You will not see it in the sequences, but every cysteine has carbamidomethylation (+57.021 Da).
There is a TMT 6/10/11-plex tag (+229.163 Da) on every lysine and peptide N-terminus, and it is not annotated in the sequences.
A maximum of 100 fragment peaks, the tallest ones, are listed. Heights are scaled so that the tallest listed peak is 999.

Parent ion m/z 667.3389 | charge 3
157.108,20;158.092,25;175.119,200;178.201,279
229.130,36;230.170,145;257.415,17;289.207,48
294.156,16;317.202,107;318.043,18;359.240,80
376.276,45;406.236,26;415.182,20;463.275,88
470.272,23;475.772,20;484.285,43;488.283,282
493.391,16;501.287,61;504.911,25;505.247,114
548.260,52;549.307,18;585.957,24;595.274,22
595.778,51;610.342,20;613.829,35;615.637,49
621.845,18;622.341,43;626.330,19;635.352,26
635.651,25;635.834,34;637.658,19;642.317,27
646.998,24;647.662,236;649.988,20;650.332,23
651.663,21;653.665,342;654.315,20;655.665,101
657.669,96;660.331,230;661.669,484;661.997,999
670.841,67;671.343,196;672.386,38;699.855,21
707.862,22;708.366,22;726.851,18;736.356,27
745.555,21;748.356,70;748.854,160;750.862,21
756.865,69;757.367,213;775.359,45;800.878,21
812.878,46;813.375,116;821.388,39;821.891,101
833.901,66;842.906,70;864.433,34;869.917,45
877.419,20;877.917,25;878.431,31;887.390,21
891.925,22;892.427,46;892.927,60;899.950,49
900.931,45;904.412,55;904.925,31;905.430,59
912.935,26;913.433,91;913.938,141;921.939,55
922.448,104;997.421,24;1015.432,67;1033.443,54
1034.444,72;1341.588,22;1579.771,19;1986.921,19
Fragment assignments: 175.119 -> y1 | 359.240 -> y3 | 488.283 -> y4 | 660.331 -> y6 | 775.359 -> y7 | 1033.443 -> y9 | 595.274 -> y10^2 | 317.202 -> b1 | 501.287 -> b3 | 406.236 -> b6^2 | 484.285 -> b7^2 | 670.841 -> b10^2 | 756.865 -> b12^2 | 821.388 -> b13^2 | 157.108 -> y1-H2O | 158.092 -> y1-NH3 | 229.130 -> y2-NH3 | 470.272 -> y4-H2O | 642.317 -> y6-H2O | 1015.432 -> y9-H2O | 475.772 -> b7-NH3^2 | 748.356 -> b12-NH3^2 | 812.878 -> b13-NH3^2 | 289.207 -> a1 | 661.669 -> parent-NH3^3 | 415.182 -> internal-GDEL | 230.170 -> cleaved tag | 661.997 -> parent-NH3^3 iso1
Proposed sequence: SPSPGRREEDGDELAR
Estimated confidence: 99%
PTMs: only the fixed ones | Chemical formula: C78[13C]4H135N26[15N]O31 | Explained intensity: 44% | Backbone bonds with an ion: 9 of 15 | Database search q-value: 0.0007 | Precursor neutral mass: 1998.995 Da

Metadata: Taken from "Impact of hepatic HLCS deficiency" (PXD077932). Organism: Mus musculus. Recorded for this sample: run type: fraction series; material: liver; genotype: Hlcs floxed; time: 24 h fasted; tmt mix: eGFP-injected control and iCre-injected Hlcs liver knockout; fraction: 15. The proteins had been digested by trypsin. Recorded with HCD fragmentation (instrument: Orbitrap Fusion Lumos).